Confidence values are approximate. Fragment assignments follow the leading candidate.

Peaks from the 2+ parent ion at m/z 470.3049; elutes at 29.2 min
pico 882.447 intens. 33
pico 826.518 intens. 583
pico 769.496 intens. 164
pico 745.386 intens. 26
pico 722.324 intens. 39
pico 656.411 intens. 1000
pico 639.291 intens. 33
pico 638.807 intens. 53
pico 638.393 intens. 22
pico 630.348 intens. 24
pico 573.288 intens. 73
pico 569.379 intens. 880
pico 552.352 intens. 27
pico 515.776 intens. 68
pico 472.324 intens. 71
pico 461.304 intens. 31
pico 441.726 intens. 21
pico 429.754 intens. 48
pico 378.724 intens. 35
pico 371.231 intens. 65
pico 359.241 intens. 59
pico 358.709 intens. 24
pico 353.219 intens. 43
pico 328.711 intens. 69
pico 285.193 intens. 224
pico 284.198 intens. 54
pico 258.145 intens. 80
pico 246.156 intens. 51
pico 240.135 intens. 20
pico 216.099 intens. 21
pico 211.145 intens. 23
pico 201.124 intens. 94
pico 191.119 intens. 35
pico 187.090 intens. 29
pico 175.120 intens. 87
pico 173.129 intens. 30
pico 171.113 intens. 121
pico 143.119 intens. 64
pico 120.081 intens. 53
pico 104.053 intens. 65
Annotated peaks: 175.12 -> y1; 246.16 -> y2; 359.24 -> y3; 472.32 -> y4; 569.38 -> y5; 285.19 -> y5²⁺; 656.41 -> y6; 328.71 -> y6²⁺; 769.50 -> y7; 826.52 -> y8; 171.11 -> b2; 284.20 -> b3; 371.23 -> b4; 552.35 -> y5-NH3; 353.22 -> b4-H2O; 143.12 -> a2; 461.30 -> precursor-H2O²⁺; 173.13 -> internal-IS-CO; 201.12 -> internal-IS; 211.15 -> internal-PL; 240.14 -> internal-GIS-H2O; 258.15 -> internal-GIS
Best candidate: LGISPLLAR
Probability correct: 99%
Modified residues: none; Bonds covered: 8 of 8; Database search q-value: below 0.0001; Observed mass: 938.595 Da

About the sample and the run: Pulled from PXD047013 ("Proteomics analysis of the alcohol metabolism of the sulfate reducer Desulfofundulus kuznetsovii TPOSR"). The biological material was derived from Desulfofundulus sp. TPOSR. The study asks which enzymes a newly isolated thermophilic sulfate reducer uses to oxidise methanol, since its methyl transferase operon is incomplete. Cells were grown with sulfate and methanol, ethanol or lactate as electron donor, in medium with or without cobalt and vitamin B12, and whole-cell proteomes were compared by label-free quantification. Recorded for this sample: strain: TPOSR (DSM 110707); genome: GCF_011393055.1; material: cells; treatment: lactate (20 mM) as electron donor; time: mid-exponential phase. The proteins had been digested by trypsin. Precursors were fragmented using HCD; instrument: Orbitrap Exploris 480.